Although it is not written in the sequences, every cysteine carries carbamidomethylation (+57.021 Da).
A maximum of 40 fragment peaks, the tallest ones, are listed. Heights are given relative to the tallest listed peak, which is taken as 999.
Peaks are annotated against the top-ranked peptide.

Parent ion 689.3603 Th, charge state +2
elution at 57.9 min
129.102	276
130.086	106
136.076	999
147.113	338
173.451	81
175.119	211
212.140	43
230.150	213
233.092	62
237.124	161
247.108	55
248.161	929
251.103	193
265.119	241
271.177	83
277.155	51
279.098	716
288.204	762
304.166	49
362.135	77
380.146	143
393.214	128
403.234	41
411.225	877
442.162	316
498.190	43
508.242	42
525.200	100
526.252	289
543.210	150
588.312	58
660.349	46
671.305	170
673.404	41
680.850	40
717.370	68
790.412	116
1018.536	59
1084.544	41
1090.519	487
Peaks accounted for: 175.119 y1 +R, 288.204 y2 +L, 403.234 y3 +D, 588.312 y5 +NA, 277.155 b2 +LY, 790.412 b6, 1090.519 b9 +NAD, 271.177 y2-NH3, 1084.544 y9-NH3, 680.850 p-NH3²⁺, 136.076 Imm-Y
Candidate: LYLREDNADLR
Confidence in the match: 0.99
Intensity explained: 32% | Bond coverage: 5 of 10 | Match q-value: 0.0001 | Source protein: tRNA uridine 5-carboxymethylaminomethyl modification enzyme MnmG 2 (mnmG2, Q8RI88) | Taxon: Fusobacterium nucleatum | Measured neutral mass: 1376.706 Da | Residues the ladder does not order: L1-Y2, L3-D6, N7-A8

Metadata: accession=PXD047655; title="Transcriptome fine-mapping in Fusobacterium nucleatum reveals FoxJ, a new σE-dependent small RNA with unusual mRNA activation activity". Origin (species): Fusobacterium nucleatum subsp. nucleatum ATCC 23726. Proteolysis was carried out with trypsin. Fragment spectra were generated by HCD and measured on Orbitrap Fusion.